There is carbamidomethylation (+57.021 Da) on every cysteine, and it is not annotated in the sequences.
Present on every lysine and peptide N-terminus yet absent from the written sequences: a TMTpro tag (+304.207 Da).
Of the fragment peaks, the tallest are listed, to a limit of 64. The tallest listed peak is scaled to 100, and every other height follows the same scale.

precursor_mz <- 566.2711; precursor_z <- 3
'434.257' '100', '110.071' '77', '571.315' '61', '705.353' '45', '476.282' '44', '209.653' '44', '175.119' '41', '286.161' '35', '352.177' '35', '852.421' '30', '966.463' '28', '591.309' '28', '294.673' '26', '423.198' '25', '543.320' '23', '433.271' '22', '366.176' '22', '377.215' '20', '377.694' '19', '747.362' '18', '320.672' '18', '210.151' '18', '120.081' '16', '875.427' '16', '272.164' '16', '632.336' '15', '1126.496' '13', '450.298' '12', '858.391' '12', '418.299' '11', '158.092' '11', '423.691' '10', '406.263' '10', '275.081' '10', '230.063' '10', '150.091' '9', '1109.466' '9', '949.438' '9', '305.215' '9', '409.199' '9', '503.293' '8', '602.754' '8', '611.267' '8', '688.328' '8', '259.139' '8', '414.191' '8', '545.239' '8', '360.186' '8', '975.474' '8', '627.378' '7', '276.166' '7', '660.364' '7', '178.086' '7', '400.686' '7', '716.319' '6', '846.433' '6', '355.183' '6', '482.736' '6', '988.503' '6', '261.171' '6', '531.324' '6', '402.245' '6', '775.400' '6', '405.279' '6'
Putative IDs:
- EHCNFNDVTTR [high]
Mass error: -2.6 ppm | Share of listed intensity explained: 63% | Cleavages seen: 10 of 10 | Protein match: CD59 glycoprotein (CD59, P13987) | Protein positions: 68-78 | Specificity: one end was not made by the enzyme
Fragment assignments:
b1	434.257
imm. H	110.071
b2	571.315
y6	705.353
y4	476.282
y1	175.119
b2 2+	286.161
y7	852.421
y8	966.463
y5	591.309
b4 2+	423.198
a2	543.320
b3 2+	366.176
y3	377.215
imm. F	120.081
y9	1126.496
y1-NH3	158.092
a1	406.263
int(CN)	275.081
y9-NH3	1109.466
y8-NH3	949.438
cleaved tag	305.215
b7-NH3 2+	602.754
b7 2+	611.267
y6-NH3	688.328
y2-NH3	259.139
b4-H2O 2+	414.191
b6-NH3 2+	545.239
y3-NH3	360.186
y2	276.166

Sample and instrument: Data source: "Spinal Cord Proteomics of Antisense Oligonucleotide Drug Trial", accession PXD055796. The biological source of the sample is Homo sapiens. Recorded for this sample: run type: fraction series; material: spinal cord tissue; extract: high-pH reversed-phase peptide fraction; fraction: 43. Peptides were produced with trypsin as the protease. MS instrument: Orbitrap Astral | fragmentation: HCD.